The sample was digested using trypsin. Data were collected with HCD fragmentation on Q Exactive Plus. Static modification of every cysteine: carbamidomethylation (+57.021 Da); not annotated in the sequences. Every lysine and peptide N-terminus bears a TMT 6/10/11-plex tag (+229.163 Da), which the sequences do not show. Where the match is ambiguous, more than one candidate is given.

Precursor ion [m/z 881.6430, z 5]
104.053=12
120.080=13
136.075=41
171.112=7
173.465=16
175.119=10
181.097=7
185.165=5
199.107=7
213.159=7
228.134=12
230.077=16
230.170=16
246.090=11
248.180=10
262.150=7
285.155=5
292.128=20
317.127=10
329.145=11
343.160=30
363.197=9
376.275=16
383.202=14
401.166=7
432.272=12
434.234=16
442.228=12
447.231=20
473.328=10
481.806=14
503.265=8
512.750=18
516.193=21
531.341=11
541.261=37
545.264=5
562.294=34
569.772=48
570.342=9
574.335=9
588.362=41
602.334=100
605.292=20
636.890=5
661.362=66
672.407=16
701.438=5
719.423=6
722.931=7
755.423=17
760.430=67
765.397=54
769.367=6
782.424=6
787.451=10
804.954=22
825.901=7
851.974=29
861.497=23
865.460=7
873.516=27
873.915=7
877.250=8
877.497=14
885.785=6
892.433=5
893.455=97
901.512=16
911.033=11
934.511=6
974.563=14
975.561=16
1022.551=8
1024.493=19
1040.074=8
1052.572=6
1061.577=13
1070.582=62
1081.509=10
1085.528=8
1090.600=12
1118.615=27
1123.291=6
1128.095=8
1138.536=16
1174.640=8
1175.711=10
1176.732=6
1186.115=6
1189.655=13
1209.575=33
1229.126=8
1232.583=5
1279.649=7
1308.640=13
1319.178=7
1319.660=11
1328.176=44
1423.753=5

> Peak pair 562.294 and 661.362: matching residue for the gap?
Between the peaks lies a gap of 99.068, matching valine (V), for which the residue mass is 99.068.

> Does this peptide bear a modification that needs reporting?
No, none.

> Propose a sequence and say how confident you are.
ESGVYQMGGAVLNDVPTSDDPKDFSFAGSTLVVQATSR
Confidence in the match: very strong, 99%

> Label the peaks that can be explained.
immonium M = 104.053 | immonium F = 120.080 | immonium Y = 136.075 | int. AV = 171.112 | y1 = 175.119 | int. PT-H2O = 181.097 | int. VL-CO = 185.165 | int. PT = 199.107 | int. VL = 213.159 | int. LN = 228.134 | int. ND = 230.077 | cleaved tag = 230.170 | int. MGG = 246.090 | y2 = 262.150 | int. GGAV = 285.155 | int. YQ = 292.128 | int. QMG = 317.127 | int. NDV = 329.145 | int. LND = 343.160 | y3 = 363.197 | int. PTSD = 401.166 | y4 = 434.234 | int. VLND = 442.228 | b3 = 503.265 | int. PTSDD = 516.193 | y5-NH3 = 545.264 | y5 = 562.294 | int. DPK = 570.342 | a4 = 574.335 | b4 = 602.334 | y6 = 661.362 | y7 = 760.430 | b5 = 765.397 | a6 = 865.460 | y8 = 873.516 | y23+++ = 885.785 | b6 = 893.455 | y9 = 974.563 | y9 M+1 = 975.561 | b7 = 1024.493 | y18++ = 1070.582 | b8 = 1081.509 | y11 = 1118.615 | y19++ = 1128.095 | b9 = 1138.536 | y12 = 1189.655 | b10 = 1209.575 | y21++ = 1229.126 | y22++ = 1279.649 | b11 = 1308.640 | y23-H2O++ = 1319.178 | y23-NH3++ = 1319.660 | y23++ = 1328.176 | y14 = 1423.753